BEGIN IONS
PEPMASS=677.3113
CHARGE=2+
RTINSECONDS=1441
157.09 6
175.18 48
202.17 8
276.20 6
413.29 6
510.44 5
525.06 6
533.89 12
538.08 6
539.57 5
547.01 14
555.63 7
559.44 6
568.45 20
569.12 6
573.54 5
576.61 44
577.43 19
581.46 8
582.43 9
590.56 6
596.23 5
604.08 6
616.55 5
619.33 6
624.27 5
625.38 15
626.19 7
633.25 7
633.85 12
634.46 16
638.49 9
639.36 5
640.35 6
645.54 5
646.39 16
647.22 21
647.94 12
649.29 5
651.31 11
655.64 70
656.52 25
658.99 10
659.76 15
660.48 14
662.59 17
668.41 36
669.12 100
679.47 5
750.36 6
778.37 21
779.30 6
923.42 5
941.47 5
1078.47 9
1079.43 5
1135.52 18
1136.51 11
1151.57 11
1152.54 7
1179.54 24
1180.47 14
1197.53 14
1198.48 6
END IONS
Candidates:
1. SNPTLNEYHTR + a sodium ion in place of a proton (+21.982 Da) (site open), high, 90%
Labelled peaks: 175.18 is y1, 276.20 is y2, 413.29 is y3, 633.85 is y10^2, 202.17 is b2, 778.37 is b7, 941.47 is b8, 1078.47 is b9, 1179.54 is b10, 157.09 is y1-H2O, 559.44 is y4-NH3, 1135.52 is y9-NH3, 923.42 is b8-H2O, 750.36 is a7, 1151.57 is a10, 576.61 is y4 or y9^2, 668.41 is precursor-H2O^2, 779.30 is b7+i, 1079.43 is b9+i, 1136.51 is y9-NH3+i, 1180.47 is b10+i

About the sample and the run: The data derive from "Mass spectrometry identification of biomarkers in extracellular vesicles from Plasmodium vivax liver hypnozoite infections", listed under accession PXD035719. Sample conditions: material: plasma extracellular vesicles. Proteolytic enzyme: trypsin. The instrument in this experiment was Orbitrap Fusion Lumos; ions were fragmented by HCD. Expect fragment mass errors of up to 0.5 m/z.